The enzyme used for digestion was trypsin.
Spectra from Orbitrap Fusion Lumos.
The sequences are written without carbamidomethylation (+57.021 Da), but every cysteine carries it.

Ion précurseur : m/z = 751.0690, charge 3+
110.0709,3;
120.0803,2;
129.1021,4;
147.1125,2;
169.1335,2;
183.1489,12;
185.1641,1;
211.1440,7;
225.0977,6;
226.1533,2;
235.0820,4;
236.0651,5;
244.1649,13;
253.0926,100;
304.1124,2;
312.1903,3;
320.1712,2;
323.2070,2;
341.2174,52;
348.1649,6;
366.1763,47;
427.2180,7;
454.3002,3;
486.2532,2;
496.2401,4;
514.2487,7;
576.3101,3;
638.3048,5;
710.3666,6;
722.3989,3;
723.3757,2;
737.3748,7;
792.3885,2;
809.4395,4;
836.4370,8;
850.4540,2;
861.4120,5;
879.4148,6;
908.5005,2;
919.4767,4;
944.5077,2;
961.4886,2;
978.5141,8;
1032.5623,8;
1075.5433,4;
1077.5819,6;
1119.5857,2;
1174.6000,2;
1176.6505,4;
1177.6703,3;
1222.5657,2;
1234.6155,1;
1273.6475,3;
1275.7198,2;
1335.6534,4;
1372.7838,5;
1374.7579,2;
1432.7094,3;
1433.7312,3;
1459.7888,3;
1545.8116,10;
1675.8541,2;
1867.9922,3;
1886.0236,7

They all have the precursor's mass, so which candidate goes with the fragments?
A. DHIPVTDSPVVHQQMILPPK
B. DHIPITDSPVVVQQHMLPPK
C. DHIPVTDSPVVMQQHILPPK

Answer: B
Compare the matched b and y ions: 7 for A, 21 for B and 7 for C.

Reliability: firm, 99%
Annotated peaks: y1 = 147.1125, y2 = 244.1649, y3 = 341.2174, y4 = 454.3002, y6 = 722.3989, y7 = 850.4540, y8 = 978.5141, y9 = 1077.5819, y10 = 1176.6505, y11 = 1275.7198, y12 = 1372.7838, y13 = 1459.7888, y15 = 1675.8541, y17 = 1886.0236, b2 = 253.0926, b3 = 366.1763, b5 = 576.3101, b7 = 792.3885, b8 = 879.4148, b10 = 1075.5433, b11 = 1174.6000, y1-H2O = 129.1021, y2-H2O = 226.1533, y3-H2O = 323.2070, y8-NH3 = 961.4886, y17-H2O = 1867.9922, b2-H2O = 235.0820, b3-H2O = 348.1649, b8-H2O = 861.4120, a2 = 225.0977, internal-IP-CO = 183.1489, internal-IP = 211.1440, internal-TDS = 304.1124, internal-PIT = 312.1903, internal-PITD = 427.2180, internal-PITDS = 514.2487, H immonium = 110.0709